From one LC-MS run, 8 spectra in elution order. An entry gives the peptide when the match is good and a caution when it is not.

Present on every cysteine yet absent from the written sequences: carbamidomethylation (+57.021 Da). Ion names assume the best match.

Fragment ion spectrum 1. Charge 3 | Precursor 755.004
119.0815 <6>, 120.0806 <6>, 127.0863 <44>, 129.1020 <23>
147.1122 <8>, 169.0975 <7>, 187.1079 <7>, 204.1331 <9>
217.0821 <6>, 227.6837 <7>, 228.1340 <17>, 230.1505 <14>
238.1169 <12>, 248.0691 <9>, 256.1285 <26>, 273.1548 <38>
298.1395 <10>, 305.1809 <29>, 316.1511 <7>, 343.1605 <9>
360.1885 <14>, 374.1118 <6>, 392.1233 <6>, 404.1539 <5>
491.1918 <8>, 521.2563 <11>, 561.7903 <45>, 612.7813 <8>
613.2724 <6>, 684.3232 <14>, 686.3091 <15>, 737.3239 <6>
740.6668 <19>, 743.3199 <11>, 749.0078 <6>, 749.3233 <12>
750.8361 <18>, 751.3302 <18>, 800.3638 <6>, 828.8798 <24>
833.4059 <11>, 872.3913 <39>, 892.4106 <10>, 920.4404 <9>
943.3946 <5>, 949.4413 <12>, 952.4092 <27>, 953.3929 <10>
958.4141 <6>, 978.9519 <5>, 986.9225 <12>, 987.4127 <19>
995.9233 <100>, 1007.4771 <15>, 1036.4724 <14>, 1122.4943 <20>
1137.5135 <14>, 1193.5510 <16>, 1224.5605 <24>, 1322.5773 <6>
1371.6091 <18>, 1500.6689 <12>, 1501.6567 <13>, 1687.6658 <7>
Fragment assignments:
ion	m/z
y1	147.1122
y2	204.1331
y3	305.1809
y5	521.2563
y6	684.3232
y8	892.4106
y9	949.4413
y10	1036.4724
y11	1137.5135
y12	1224.5605
y12++	612.7813
y14	1500.6689
y14++	750.8361
y15++	800.3638
y16++	828.8798
y17++	872.3913
y18++	952.4092
y19++	995.9233
b2	273.1548
b3	360.1885
b13	1371.6091
b13++	686.3091
y1-H2O	129.1020
y2-NH3	187.1079
y18-H2O++	943.3946
y19-H2O++	986.9225
y19-NH3++	987.4127
b2-NH3	256.1285
b3-NH3	343.1605
precursor-H2O+++	749.0078
precursor-NH3+++	749.3233
TD internal	217.0821
SC internal	248.0691
SCSG internal	392.1233
Imm-F	120.0806
Top candidate: TK(+43.01)SCSGVEFSTSGHAYTDTGK
Assignment confidence: 0.90
Modifications: carbamylation on K2 | Theoretical neutral mass: 2261.9859 Da | Matched intensity: 63% | Organism: Homo sapiens

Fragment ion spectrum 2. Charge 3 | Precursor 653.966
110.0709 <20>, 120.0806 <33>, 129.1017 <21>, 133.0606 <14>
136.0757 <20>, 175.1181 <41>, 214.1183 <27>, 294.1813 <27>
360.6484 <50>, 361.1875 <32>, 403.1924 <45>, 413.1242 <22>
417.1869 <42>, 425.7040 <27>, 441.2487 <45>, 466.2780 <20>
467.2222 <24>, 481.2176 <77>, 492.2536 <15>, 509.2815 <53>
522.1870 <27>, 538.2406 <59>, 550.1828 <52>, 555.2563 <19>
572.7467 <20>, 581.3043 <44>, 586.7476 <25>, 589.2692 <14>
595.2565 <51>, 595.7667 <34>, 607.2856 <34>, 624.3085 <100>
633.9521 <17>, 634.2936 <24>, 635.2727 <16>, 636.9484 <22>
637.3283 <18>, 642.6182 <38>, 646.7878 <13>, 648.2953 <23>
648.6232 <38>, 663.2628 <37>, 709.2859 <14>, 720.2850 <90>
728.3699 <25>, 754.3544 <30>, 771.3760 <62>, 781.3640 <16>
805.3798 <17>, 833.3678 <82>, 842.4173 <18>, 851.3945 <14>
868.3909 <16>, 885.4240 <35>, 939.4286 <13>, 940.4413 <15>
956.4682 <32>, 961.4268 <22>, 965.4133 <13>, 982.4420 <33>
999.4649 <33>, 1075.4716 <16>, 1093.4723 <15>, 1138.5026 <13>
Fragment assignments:
ion	m/z
y1	175.1181
y3	509.2815
y4	624.3085
y5	771.3760
y6	885.4240
y7	999.4649
b3	413.1242
b4	550.1828
b5	663.2628
b6	720.2850
b6++	360.6484
b7	833.3678
b7++	417.1869
b8	961.4268
b8++	481.2176
b9	1075.4716
b9++	538.2406
b10++	595.2565
y3-NH3	492.2536
y4-NH3	607.2856
y5-NH3	754.3544
y6-NH3	868.3909
y7-NH3	982.4420
y8-H2O++	555.2563
b10-NH3++	586.7476
a4	522.1870
a5	635.2727
a7	805.3798
precursor-NH3+++	648.2953
Imm-H	110.0709
Imm-F	120.0806
Imm-Y	136.0757
Top candidate: DCHHLGIQNNFDYK(+43.01)R
Assignment confidence: 0.90
Modifications: carbamylation on K14 | Theoretical neutral mass: 1958.8806 Da | Matched intensity: 62% | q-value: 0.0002 | Organism: Homo sapiens

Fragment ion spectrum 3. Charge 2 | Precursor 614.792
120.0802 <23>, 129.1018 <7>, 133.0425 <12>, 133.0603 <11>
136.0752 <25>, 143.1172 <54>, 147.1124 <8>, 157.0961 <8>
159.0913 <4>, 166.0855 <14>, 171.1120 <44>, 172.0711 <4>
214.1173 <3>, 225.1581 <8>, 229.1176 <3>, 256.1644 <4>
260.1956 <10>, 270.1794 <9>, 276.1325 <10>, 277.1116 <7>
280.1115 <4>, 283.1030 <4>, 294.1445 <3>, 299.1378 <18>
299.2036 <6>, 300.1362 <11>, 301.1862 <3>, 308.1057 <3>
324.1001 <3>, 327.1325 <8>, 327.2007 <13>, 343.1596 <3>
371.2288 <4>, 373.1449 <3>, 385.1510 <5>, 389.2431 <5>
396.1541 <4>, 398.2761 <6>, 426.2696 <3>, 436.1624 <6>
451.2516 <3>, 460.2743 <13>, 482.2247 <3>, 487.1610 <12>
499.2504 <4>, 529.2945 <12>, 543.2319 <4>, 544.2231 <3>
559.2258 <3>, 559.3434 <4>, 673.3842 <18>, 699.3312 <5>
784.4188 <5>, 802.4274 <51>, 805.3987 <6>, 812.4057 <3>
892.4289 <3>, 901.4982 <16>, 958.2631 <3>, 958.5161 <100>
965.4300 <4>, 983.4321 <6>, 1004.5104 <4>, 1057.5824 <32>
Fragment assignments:
ion	m/z
y1	133.0603
b3	373.1449
b8	983.4321
y2-NH3	229.1176
b7-H2O	805.3987
b8-H2O	965.4300
Imm-C(cam)	133.0425
Imm-W	159.0913
Top candidate: EGWIHTVCIN
Assignment confidence: 0.30

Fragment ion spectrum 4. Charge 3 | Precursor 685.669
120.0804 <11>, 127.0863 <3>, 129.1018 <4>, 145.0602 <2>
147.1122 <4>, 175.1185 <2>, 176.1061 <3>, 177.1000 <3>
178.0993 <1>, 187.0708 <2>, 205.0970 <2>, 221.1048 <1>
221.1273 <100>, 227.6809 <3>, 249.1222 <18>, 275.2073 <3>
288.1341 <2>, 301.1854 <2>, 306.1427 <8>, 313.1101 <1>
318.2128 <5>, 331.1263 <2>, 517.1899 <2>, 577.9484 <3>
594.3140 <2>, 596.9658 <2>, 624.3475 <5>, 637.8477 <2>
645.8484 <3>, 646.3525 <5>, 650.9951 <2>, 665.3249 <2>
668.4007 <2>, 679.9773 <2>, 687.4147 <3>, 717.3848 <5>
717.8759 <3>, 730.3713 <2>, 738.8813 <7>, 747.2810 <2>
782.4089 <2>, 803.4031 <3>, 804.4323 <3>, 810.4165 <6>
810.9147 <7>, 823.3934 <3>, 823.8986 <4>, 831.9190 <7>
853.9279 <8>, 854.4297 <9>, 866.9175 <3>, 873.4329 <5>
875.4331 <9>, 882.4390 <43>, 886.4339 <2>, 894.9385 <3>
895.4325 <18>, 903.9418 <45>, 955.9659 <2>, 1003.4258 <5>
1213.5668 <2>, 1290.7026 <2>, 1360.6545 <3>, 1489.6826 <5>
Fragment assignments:
ion	m/z
y1	147.1122
y2	318.2128
y4	594.3140
y10	1290.7026
y10++	645.8484
y12++	738.8813
y13++	803.4031
y14++	831.9190
y15++	875.4331
y16++	903.9418
b2	249.1222
b3	306.1427
y1-H2O	129.1018
y2-NH3	301.1854
y12-NH3++	730.3713
y14-NH3++	823.3934
y15-NH3++	866.9175
y16-H2O++	894.9385
y16-NH3++	895.4325
b3-H2O	288.1341
b8-H2O	747.2810
a2	221.1273
GS internal	145.0602
FG-CO internal	177.1000
GE internal	187.0708
FG internal	205.0970
GSGE internal	331.1263
Imm-F	120.0804
y10++ M+1	646.3525
y14-NH3++ M+1	823.8986
Top candidate: TFGSGEADCGLRPLFEK(+43.01)K
Assignment confidence: 0.90
Modifications: carbamylation on K17 | Theoretical neutral mass: 2053.9891 Da | Matched intensity: 65% | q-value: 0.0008 | Organism: Homo sapiens

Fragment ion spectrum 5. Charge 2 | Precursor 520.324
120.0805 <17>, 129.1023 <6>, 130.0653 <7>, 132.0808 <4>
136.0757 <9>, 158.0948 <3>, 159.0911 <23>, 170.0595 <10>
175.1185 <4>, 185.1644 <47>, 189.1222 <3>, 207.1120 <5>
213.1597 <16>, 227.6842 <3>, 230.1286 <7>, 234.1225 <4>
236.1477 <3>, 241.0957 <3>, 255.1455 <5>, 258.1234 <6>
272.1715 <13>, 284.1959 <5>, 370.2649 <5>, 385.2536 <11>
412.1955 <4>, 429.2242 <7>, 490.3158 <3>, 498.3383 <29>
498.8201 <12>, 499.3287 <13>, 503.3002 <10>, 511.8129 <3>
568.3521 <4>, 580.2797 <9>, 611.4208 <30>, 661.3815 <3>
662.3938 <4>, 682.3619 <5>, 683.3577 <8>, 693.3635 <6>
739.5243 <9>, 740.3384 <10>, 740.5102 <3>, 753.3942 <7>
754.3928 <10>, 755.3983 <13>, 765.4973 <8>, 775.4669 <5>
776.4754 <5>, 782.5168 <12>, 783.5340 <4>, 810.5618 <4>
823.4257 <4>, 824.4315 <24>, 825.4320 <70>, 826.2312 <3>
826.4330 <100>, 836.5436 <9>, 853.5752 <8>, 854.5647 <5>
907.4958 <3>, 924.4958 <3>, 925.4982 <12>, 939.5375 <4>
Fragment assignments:
ion	m/z
y1	175.1185
y2	272.1715
y3	385.2536
y4	498.3383
y5	611.4208
y6	782.5168
b2	258.1234
b3	429.2242
y1-NH3	158.0948
y2-NH3	255.1455
y6-NH3	765.4973
y7-NH3	836.5436
b3-NH3	412.1955
a2	230.1286
precursor-NH3++	511.8129
Imm-W	159.0911
Top candidate: WAK(+43.01)IILPR
Assignment confidence: 0.90
Modifications: carbamylation on K3 | Theoretical neutral mass: 1038.6338 Da | Matched intensity: 25% | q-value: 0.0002 | Organism: Homo sapiens

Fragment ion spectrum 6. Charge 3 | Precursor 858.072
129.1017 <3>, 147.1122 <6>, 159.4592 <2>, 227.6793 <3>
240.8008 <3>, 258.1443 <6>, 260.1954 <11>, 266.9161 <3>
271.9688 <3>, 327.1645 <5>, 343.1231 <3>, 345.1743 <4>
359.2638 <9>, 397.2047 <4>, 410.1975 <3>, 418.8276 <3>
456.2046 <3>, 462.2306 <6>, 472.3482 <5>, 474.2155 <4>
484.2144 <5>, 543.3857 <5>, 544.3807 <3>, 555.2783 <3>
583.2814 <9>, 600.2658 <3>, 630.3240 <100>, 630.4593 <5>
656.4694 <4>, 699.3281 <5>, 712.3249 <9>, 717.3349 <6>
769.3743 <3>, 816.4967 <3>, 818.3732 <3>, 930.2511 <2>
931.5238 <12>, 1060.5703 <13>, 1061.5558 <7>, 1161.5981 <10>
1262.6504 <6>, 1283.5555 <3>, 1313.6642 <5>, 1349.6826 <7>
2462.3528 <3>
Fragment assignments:
ion	m/z
y1	147.1122
y2	260.1954
y3	359.2638
y4	472.3482
y5	543.3857
y6	656.4694
y7	816.4967
y8	931.5238
y9	1060.5703
y10	1161.5981
y11	1262.6504
y12	1349.6826
b3	258.1443
b4	345.1743
b5	474.2155
b8	717.3349
b9	818.3732
y1-H2O	129.1017
b4-H2O	327.1645
b5-H2O	456.2046
b7-H2O	600.2658
b8-H2O	699.3281
Top candidate: SGLSEGSVTCSSASTTEDCIALVLK
Assignment confidence: 0.99
Modifications: only the fixed ones | Theoretical neutral mass: 2571.2044 Da | Matched intensity: 41% | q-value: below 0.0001 | Organism: Homo sapiens

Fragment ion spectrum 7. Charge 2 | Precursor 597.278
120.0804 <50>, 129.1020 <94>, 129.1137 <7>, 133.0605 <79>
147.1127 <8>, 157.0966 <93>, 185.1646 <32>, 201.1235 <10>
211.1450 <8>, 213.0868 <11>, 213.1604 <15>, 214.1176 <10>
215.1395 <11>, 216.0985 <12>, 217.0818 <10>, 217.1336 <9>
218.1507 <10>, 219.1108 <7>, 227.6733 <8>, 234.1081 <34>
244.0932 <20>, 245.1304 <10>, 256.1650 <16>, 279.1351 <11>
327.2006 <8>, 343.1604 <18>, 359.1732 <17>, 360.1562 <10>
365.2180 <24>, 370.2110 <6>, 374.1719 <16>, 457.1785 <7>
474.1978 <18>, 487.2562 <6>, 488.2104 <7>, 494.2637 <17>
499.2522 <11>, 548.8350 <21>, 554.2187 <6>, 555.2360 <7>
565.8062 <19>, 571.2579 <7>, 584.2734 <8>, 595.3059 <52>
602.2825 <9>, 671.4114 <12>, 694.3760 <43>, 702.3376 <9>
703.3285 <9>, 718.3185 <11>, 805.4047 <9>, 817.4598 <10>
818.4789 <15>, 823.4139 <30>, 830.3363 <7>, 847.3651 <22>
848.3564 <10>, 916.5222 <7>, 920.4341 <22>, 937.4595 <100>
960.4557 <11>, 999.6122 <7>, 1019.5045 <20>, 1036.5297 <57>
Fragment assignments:
ion	m/z
y1	133.0605
y2	234.1081
b2	213.0868
b3	360.1562
b4	474.1978
b6	718.3185
b7	847.3651
y2-H2O	216.0985
y2-NH3	217.0818
y6-NH3	703.3285
b5-NH3	554.2187
b7-NH3	830.3363
PFN internal	359.1732
PFE internal	374.1719
PFEL internal	487.2562
NPFE internal	488.2104
Imm-F	120.0804
Top candidate: DPFNPFELTN
Assignment confidence: 0.99
Modifications: none | Theoretical neutral mass: 1192.5401 Da | Matched intensity: 25% | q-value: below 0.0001 | Organism: Homo sapiens

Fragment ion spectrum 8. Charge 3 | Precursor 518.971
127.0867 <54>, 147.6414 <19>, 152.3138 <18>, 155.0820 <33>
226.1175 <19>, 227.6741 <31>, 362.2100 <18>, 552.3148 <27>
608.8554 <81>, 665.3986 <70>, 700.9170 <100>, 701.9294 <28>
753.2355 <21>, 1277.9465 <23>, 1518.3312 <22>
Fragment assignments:
ion	m/z
y10++	552.3148
y11++	608.8554
y12++	665.3986
y13++	700.9170
b2	155.0820
b3	226.1175
a2	127.0867
Top candidate: GPALLVLGPDAIQLR with a sodium ion in place of a proton (+21.982 Da) (unlocalised)
Assignment confidence: 0.40

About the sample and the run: The sample under study is from Homo sapiens. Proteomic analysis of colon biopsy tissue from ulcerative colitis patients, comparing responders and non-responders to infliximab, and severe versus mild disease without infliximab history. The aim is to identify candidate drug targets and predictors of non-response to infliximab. Experimental condition: material: colon biopsy tissue; clinical group: severe ulcerative colitis; treatment: none (no infliximab history). For digestion, trypsin was used. Tandem mass spectra were obtained on Orbitrap Exploris 480 by means of HCD fragmentation.